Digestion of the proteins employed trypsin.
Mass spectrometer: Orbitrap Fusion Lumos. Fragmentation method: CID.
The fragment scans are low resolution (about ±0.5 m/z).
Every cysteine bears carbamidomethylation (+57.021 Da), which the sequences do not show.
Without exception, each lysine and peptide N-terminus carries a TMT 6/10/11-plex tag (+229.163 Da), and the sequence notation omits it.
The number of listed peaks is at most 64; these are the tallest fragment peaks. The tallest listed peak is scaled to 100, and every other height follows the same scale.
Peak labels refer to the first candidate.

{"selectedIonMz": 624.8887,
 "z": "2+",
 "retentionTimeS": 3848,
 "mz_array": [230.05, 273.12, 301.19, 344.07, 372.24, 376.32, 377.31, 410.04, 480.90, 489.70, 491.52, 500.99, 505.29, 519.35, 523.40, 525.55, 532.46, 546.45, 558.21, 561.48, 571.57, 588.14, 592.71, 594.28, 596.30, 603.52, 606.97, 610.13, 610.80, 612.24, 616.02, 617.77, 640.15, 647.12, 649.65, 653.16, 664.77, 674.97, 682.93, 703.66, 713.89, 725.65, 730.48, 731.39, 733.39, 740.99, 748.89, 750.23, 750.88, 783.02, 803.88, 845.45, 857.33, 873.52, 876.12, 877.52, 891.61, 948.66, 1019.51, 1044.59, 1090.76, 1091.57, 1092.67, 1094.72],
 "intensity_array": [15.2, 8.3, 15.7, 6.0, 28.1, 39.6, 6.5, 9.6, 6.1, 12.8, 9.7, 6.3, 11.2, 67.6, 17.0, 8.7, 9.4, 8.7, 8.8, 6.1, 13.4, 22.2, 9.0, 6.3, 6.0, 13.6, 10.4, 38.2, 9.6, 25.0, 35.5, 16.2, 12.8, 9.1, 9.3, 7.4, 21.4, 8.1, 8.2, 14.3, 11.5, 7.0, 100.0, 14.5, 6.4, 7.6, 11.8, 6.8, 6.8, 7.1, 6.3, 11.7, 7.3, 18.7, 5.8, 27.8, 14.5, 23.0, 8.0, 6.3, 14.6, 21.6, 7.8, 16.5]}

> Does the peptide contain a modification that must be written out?
No, none.

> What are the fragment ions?
376.32 is y_1 | 532.46 is y_3 | 730.48 is y_5 | 877.52 is y_6 | 948.66 is y_7 | 301.19 is b_1 | 372.24 is b_2 | 519.35 is b_3 | 873.52 is b_7 | 273.12 is a_1 | 616.02 is p-H2O++ | 377.31 is y_1 isotope | 731.39 is y_5 isotope

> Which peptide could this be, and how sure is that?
{"AAFPTGVK": "secure, 99%"}

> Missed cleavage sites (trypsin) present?
The peptide contains none.

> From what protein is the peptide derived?
Gamma-tubulin complex component 6 (TUBGCP6, Q96RT7), residues 493 to 500.

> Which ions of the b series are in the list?
b1, b2, b3 and b7.